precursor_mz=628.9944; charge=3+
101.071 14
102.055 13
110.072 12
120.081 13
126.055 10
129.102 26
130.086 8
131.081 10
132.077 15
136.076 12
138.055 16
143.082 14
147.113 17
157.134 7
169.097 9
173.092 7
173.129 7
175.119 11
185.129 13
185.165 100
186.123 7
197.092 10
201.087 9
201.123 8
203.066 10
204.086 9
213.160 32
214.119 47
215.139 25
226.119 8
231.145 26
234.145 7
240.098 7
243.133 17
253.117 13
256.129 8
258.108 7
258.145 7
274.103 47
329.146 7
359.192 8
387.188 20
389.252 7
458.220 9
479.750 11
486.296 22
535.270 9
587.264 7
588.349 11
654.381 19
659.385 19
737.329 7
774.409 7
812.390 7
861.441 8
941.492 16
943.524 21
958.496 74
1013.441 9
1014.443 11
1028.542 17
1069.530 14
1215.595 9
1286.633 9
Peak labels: 101.071: imm Q, 102.055: imm E, 129.102: y1-H2O, 130.086: y1-NH3, 147.113: y1, 185.165: a2, 213.160: b2, 274.103: internal-SDA, 329.146: internal-AEQ, 387.188: internal-SDAL, 389.252: y3, 479.750: y10^2+, 535.270: y11-NH3^2+, 588.349: y6, 659.385: y7, 774.409: y8, 861.441: y9, 958.496: y10, 1069.530: y11-NH3, 1215.595: y12, 1286.633: y13
Likeliest peptide: LVSDALAEQPSDAGAANKK
Confidence: 99%
PTMs: none; Bonds covered: 10 of 18; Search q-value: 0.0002; From protein: Zinc-finger protein at 72D, isoform B (Zn72D, Q86BI3); Location: 527-545; Taxon: Drosophila melanogaster; Neutral mass: 1883.961 Da; Order taken from the database: L1-V2, S3-L6, E8-Q9, G14-A16, N17-K18

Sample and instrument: Species: Drosophila melanogaster. Proteins were cut into peptides with trypsin. The fragmentation method was HCD, and the measurements were made on Q Exactive.